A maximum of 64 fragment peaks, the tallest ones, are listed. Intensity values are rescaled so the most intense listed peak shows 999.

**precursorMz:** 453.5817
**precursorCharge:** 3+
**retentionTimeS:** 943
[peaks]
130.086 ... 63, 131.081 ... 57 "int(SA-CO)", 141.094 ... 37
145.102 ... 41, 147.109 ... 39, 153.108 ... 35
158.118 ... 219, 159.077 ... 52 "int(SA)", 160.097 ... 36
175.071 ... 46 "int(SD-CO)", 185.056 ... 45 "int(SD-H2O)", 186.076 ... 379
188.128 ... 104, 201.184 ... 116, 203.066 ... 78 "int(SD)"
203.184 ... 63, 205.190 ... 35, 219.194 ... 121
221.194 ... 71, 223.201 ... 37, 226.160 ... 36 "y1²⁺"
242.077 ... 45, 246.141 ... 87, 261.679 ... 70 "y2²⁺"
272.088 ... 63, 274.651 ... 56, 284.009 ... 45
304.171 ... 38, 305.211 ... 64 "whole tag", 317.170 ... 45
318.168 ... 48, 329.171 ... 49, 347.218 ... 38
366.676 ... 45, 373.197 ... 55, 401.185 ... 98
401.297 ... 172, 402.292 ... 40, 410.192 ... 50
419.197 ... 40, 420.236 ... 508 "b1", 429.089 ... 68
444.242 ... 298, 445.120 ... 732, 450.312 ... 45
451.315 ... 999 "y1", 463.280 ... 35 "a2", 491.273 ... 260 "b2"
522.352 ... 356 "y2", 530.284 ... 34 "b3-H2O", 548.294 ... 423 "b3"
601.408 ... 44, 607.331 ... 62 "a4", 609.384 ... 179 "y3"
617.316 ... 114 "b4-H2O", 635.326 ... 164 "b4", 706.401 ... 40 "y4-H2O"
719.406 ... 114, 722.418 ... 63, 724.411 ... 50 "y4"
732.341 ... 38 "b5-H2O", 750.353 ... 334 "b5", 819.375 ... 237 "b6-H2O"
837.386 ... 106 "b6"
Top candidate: [iTRAQ8plex]-DAGSDSAK[iTRAQ8plex] [confident, 99%]
PTMs: an iTRAQ 8-plex tag on the N-terminus and an iTRAQ 8-plex tag on K8
Chemical formula: C42[13C]14H95N15[15N]2O21
Theoretical neutral mass: 1357.7299 Da
Explained intensity: 54%
Backbone bonds with an ion: 7 of 7
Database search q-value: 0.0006
Protein match: Protein disulfide-isomerase (P4hb, P04785)
Observed mass: 1357.723 Da

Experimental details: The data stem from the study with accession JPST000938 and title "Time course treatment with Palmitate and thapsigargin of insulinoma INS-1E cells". Organism(s): Rattus rattus. Conditions of this sample: material: INS-1E insulinoma cells; strain: INS-1E. Proteins were subjected to digestion with trypsin. Fragmentation: HCD; instrument: LTQ Orbitrap Velos.